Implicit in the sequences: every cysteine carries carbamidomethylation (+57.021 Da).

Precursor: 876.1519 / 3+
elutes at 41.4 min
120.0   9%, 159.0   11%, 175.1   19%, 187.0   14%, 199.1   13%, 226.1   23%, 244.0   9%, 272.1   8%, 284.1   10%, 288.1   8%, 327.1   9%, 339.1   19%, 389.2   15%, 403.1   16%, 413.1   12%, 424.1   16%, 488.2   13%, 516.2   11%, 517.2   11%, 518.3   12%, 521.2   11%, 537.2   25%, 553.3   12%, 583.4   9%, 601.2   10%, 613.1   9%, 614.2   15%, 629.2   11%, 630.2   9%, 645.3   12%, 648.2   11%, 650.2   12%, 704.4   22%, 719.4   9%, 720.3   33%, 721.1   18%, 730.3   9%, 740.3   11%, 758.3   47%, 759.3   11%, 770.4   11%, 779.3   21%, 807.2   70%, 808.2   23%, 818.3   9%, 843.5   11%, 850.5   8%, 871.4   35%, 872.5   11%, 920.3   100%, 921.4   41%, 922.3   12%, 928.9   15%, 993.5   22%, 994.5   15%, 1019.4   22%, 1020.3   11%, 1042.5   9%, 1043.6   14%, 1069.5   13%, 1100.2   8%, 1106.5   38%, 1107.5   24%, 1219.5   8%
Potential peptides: {"ITGMLLEIPTPQLLSVISSDETLR": 0.99}
Mods: none
Monoisotopic mass: 2625.4299 Da
Matched intensity: 62%
Cleavages seen: 16 of 23
Protein's organism: Drosophila melanogaster
Observed mass: 2625.434 Da
Order not fixed by the main ion series: I1-G3, L6-E7, P9-T10, P11-L13, S19-D20
Fragment assignments: y(1) (175.1); a(2) (187.0); a(3) (244.0); b(3) (272.1); y(2) (288.1); y(3) (389.2); b(4) (403.1); a(5) (488.2); b(5) (516.2); y(4) (518.3); b(13)++ (704.4); y(6) (720.3); y(6) M+1 (721.1); a(7) (730.3); b(7)-H2O (740.3); b(7) (758.3); b(7) M+1 (759.3); y(14)++ (779.3); y(7) (807.2); y(7) M+1 (808.2); b(8) (871.4); b(8) M+1 (872.5); y(8) (920.3); y(8) M+1 (921.4); y(9) (1019.4); y(9) M+1 (1020.3); b(10) (1069.5); y(10) (1106.5); y(10) M+1 (1107.5); y(11) (1219.5)

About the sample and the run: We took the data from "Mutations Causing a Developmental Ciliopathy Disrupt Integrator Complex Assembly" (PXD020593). The study's record names Drosophila melanogaster and Homo sapiens. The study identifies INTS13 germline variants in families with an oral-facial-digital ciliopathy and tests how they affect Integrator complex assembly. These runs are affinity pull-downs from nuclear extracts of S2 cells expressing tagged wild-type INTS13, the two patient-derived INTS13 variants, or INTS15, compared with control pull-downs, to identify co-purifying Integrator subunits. Conditions of this sample: strain: S2. Digestion protease: trypsin. Tandem mass spectra were obtained on Orbitrap Fusion. Fragment masses are of low resolution, good to about 0.5 m/z.